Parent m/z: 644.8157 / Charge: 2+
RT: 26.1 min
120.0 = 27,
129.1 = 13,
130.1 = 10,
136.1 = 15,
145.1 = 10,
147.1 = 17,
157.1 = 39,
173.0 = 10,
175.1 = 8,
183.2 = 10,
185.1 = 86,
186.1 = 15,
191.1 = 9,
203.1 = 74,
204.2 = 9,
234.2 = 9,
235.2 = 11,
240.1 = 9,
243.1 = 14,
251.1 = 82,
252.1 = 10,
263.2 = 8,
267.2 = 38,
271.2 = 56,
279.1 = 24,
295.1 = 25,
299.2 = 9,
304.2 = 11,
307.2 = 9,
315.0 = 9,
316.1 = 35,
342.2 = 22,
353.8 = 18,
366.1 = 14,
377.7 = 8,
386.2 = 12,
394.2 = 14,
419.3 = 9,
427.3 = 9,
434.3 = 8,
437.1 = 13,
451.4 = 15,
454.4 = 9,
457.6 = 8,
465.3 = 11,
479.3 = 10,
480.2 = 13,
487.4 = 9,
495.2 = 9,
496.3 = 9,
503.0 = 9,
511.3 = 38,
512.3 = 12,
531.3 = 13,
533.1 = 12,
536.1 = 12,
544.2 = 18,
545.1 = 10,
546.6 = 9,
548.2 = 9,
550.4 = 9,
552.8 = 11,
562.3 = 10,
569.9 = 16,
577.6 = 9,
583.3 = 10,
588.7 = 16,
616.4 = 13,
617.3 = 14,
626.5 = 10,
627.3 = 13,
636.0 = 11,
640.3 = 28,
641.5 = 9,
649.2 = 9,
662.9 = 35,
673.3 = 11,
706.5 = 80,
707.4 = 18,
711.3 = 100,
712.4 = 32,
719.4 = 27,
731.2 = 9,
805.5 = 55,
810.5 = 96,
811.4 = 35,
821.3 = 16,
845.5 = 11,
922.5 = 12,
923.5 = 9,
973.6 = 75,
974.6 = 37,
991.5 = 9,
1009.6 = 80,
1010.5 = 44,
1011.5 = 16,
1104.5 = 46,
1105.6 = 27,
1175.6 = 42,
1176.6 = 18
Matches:
1. IAMYVAEGGYSK | 99%
Modified residues: none | Chemical formula: C58H89N13O18S | Share of listed intensity explained: 39% | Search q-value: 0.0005 | Protein match: cellulase (Ccel_0428, B8I5Z4) | Residues: 106-117 | Organism: Ruminiclostridium cellulolyticum | Order not fixed by the main ion series: G8-Y10
Peaks accounted for:
- imm Y, 136.1
- y1, 147.1
- a2, 157.1
- b2, 185.1
- y2, 234.2
- b3, 316.1
- a4, 451.4
- b4, 479.3
- y9(2+), 487.4
- y5, 511.3
- y5+i, 512.3
- a5, 550.4
- y10(2+), 552.8
- parent-H2O(2+), 636.0
- y6, 640.3
- y6+i, 641.5
- y7, 711.3
- y7+i, 712.4
- y8, 810.5
- y8+i, 811.4
- y9, 973.6
- y9+i, 974.6
- y10, 1104.5
- y10+i, 1105.6
- y11, 1175.6
- y11+i, 1176.6

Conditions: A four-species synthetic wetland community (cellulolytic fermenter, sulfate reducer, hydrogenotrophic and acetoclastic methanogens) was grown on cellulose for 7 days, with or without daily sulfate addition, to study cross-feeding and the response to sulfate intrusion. Recorded for this sample: organism: Ruminiclostridium cellulolyticum + Desulfovibrio vulgaris + Methanospirillum hungatei + Methanosaeta concilii; strain: H10 + Hildenborough + JF-1 + GP6; material: cells (quad-culture cell pellet); medium: modified VM medium with 10 g/L cellulose. The digest was prepared with trypsin. Run on LTQ Orbitrap Elite, fragmented with HCD. Fragments were measured at unit resolution, so match them within 0.5 m/z.